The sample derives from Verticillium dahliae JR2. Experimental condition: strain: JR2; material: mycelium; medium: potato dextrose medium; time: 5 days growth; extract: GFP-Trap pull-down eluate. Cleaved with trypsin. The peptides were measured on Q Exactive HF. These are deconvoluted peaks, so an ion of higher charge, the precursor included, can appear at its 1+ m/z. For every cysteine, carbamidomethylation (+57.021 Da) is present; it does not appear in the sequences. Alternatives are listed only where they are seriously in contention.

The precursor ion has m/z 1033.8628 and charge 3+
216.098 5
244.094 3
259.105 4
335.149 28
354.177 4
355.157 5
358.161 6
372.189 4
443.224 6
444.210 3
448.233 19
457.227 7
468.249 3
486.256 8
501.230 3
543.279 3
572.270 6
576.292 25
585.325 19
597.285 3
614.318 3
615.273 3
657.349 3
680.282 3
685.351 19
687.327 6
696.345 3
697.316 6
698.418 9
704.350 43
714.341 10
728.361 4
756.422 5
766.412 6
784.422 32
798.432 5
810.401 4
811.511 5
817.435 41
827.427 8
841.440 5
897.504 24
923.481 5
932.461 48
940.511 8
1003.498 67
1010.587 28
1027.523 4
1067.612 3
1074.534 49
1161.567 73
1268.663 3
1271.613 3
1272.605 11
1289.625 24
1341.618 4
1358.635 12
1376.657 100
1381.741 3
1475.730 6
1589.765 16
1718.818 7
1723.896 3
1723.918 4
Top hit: AQKDELVLLGNSLENVSQSAADIQQICR [99%]
Modified residues: only the fixed ones; Calculated monoisotopic mass: 3098.5666 Da; Precursor mass error: -0.0 ppm; Backbone bonds with an ion: 21 of 27; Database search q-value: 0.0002; Protein: Large ribosomal subunit protein uL6 alpha-beta domain-containing protein (BJF96_g2285, A0A2J8ETP8); Location: 141-168
Peak labels:
mz,ion
216.10,internal SQ
244.09,internal EN
259.11,internal GNS
335.15,y2
358.16,internal DEL
372.19,internal QKD
443.22,b4
444.21,internal NSLE
448.23,y3
457.23,internal DELV
486.26,internal KDEL
501.23,internal QKDE
572.27,b5
576.29,y4
685.35,b6
687.33,y5-NH3
704.35,y5
756.42,a7
766.41,b7-H2O
784.42,b7
817.44,y6
897.50,b8
932.46,y7
1003.50,y8
1010.59,b9
1067.61,b10
1074.53,y9
1161.57,y10
1271.61,y11-H2O
1272.61,y11-NH3
1289.63,y11
1358.64,y12-H2O
1376.66,y12
1475.73,y13
1589.77,y14
1718.82,y15
1723.92,b16